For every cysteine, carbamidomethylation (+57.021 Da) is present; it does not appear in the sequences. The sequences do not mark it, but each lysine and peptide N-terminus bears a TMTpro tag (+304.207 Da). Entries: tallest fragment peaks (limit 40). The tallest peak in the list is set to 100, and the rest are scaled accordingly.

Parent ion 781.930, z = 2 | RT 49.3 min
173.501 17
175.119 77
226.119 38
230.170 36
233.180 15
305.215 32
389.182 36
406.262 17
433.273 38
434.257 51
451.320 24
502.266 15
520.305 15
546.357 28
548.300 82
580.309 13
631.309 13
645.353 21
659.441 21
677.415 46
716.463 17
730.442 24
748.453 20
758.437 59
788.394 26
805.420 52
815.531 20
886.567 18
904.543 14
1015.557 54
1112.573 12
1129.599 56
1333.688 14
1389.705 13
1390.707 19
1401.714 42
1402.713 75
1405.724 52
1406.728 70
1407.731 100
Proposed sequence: ENPLPQYLER 0.99
Elemental formula: C64[13C]7H112N16[15N]2O21 | Monoisotopic mass: 1561.8425 Da | Cleavages seen: 6 of 9
Explained peaks: y1+ 175.119 | y4+ 580.309 | y6+ 805.420 | y8+ 1015.557 | y9+ 1129.599 | b1+ 434.257 | b2+ 548.300 | b3+ 645.353 | b4+ 758.437 | y6-NH3+ 788.394 | y9-NH3+ 1112.573 | a1+ 406.262 | a2+ 520.305 | a4+ 730.442 | internal PQY 389.182 | internal LPQY 502.266 | internal PQYLE 631.309 | whole tag 305.215

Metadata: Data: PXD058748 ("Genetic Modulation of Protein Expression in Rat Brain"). Source species: Rattus norvegicus. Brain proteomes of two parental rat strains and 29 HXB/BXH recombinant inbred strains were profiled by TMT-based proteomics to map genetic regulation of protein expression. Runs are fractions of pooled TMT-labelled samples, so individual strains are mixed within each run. Experimental condition: material: whole brain. The peptides result from digestion with trypsin. The measurements used Orbitrap Fusion as the mass spectrometer and HCD for fragmentation.